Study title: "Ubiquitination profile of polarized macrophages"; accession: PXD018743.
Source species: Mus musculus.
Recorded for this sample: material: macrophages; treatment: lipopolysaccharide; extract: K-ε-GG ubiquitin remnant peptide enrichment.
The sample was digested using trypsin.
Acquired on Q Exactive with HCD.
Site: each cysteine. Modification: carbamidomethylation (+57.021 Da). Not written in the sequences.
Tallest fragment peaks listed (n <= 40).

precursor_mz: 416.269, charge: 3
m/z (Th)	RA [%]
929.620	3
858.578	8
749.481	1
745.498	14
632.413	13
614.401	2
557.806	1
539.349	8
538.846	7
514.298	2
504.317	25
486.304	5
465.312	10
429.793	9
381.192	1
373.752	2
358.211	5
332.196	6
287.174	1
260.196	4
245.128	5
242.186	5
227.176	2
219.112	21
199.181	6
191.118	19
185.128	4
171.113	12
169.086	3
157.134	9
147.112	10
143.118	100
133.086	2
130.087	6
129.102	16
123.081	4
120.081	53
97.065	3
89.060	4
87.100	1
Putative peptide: GIFAIIKPFLK
Reliability: near certain, 99%
Mods: none; Bonds covered: 8 of 10; Source protein: Alpha-tocopherol transfer protein-like (Ttpal, Q9D3D0); Position in protein: 235-245; Order taken from the database: G1-I2, P8-F9
What each peak is: [(120.08, "imm F"), (129.10, "y1-H2O"), (130.09, "y1-NH3"), (143.12, "a2"), (147.11, "y1"), (157.13, "internal AI-CO"), (171.11, "b2"), (185.13, "internal AI"), (191.12, "internal FA-CO"), (199.18, "internal II-CO"), (219.11, "internal FA"), (227.18, "internal II"), (242.19, "y2-H2O"), (245.13, "internal PF"), (260.20, "y2"), (332.20, "internal IFA"), (358.21, "internal PFL"), (429.79, "y7++"), (465.31, "y8++"), (486.30, "y4-H2O"), (504.32, "y4"), (538.85, "y9++"), (539.35, "y9++ iso1"), (632.41, "y5"), (745.50, "y6"), (858.58, "y7"), (929.62, "y8")]